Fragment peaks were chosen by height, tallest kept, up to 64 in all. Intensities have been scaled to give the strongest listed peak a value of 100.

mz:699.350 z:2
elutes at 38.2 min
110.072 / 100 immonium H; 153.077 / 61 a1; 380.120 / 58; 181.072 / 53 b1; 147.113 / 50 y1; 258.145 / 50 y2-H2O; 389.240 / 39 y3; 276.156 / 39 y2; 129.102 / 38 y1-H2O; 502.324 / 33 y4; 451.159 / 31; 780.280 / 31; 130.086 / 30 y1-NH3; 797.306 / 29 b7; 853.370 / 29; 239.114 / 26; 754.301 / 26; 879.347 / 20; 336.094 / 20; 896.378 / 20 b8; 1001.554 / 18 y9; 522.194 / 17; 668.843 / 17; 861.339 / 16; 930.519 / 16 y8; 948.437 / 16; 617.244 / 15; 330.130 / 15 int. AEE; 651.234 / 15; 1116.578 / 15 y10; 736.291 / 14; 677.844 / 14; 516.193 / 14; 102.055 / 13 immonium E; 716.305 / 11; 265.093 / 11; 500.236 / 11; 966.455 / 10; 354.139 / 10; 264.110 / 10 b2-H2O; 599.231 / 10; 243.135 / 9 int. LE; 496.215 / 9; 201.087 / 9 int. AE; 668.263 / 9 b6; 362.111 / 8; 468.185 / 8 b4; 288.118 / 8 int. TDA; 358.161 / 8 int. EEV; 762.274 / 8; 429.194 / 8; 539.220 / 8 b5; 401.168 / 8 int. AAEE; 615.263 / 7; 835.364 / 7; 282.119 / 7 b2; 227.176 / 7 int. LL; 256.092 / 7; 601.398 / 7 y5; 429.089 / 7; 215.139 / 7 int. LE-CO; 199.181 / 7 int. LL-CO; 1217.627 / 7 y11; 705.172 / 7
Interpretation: [Carbamyl]-HTDAAEEVLLEK (0.99)
Modifications: carbamylation on the N-terminus | Protein: 3-hydroxyisobutyryl-CoA hydrolase, mitochondrial (HIBCH, Q6NVY1) | Location: 31-42 | Taxon: Homo sapiens | Order not fixed by the main ion series: none

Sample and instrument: The sample comes from Homo sapiens. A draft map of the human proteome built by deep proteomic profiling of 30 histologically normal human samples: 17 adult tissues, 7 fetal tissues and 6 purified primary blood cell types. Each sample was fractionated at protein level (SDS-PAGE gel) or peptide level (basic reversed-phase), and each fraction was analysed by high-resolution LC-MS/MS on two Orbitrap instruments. Digestion was done with trypsin. Ion dissociation was performed by HCD.